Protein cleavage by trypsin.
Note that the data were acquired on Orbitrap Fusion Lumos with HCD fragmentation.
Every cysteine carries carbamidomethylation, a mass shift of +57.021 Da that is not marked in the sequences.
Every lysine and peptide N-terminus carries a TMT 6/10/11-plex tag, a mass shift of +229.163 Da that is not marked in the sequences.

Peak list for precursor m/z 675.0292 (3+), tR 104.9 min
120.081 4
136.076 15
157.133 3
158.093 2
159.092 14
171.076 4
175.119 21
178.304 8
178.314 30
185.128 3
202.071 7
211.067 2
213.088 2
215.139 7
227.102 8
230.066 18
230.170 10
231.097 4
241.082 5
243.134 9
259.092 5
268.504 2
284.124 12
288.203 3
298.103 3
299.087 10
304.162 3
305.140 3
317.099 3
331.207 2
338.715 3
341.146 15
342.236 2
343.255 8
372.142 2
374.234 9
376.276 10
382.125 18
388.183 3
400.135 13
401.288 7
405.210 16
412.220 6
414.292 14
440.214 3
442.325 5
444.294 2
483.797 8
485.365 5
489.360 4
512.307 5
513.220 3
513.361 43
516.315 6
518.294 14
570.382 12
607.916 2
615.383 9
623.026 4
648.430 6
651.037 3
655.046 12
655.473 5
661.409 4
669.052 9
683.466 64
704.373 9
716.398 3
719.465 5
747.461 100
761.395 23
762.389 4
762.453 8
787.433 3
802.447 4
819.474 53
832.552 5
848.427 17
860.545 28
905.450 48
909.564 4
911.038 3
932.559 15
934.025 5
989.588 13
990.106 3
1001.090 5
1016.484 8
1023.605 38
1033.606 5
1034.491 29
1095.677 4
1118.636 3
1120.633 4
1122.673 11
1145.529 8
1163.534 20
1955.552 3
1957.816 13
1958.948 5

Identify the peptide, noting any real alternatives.
LAVYALEEGSGWITER
Confidence: high, 99%
Other contenders: n/a

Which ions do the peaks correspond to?
136.076,immonium Y
157.133,internal-AL-CO
158.093,y1-NH3
159.092,immonium W
175.119,y1
185.128,internal-AL
213.088,internal-TE-H2O
215.139,internal-IT
230.170,tag ion
231.097,internal-TE
241.082,internal-EE-H2O
243.134,internal-LE
259.092,internal-EE
304.162,y2
343.255,b1
388.183,y3-NH3
405.210,y3
414.292,b2
485.365,a3
513.361,b3
518.294,y4
704.373,y5
719.465,a5
747.461,b5
761.395,y6
832.552,a6
848.427,y7
860.545,b6
905.450,y8
989.588,b7
1016.484,y9-H2O
1034.491,y9
1118.636,b8
1145.529,y10-H2O
1163.534,y10

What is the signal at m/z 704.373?
What appears at m/z 704.373 is y5, namely the last 5 residues (WITER), charge 1+.

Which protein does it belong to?
Aromatic aminotransferase ISS1 (ISS1, Q9C969), residues 276 to 291 (not unique: other genes encoding it, 1).

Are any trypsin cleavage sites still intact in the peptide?
No, none.